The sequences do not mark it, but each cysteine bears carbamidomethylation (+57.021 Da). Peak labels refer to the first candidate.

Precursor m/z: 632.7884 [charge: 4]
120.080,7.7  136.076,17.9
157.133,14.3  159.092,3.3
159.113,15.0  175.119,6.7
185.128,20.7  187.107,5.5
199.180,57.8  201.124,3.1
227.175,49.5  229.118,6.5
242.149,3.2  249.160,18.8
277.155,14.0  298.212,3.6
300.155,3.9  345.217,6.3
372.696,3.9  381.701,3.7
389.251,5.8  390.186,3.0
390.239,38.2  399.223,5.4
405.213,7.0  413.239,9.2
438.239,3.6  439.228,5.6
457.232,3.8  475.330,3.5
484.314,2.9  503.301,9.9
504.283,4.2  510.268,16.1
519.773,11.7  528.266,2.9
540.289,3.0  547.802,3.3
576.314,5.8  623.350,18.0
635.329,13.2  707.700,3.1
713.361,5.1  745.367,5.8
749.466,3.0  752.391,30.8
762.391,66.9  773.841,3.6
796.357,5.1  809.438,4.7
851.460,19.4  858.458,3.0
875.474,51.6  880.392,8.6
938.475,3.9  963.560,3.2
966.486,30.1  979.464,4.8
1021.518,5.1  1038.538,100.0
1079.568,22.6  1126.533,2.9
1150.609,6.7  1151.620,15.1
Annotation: 120.080 = immonium F | 136.076 = immonium Y | 159.113 = a2 | 175.119 = y1 | 187.107 = b2 | 773.841 = y11^2 | 880.392 = y6 | 979.464 = y7 | 1126.533 = y8
Candidate sequences:
#1 SVLQHTSNDPYCFVEFYEHR 0.75
#2 anything else 0.25

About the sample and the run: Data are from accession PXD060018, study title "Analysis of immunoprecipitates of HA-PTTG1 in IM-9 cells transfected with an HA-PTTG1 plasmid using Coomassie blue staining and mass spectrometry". The sample material stems from Homo sapiens. Sample details: strain: IM-9; material: cells; genotype: overexpression of HA-PTTG1; treatment: anti-HA immunoprecipitation (bait HA-PTTG1); extract: anti-HA agarose immunoprecipitate, SDS-PAGE gel bands. The peptides come from proteins digested with trypsin. The instrument in this experiment was LTQ Orbitrap; ions were fragmented by HCD.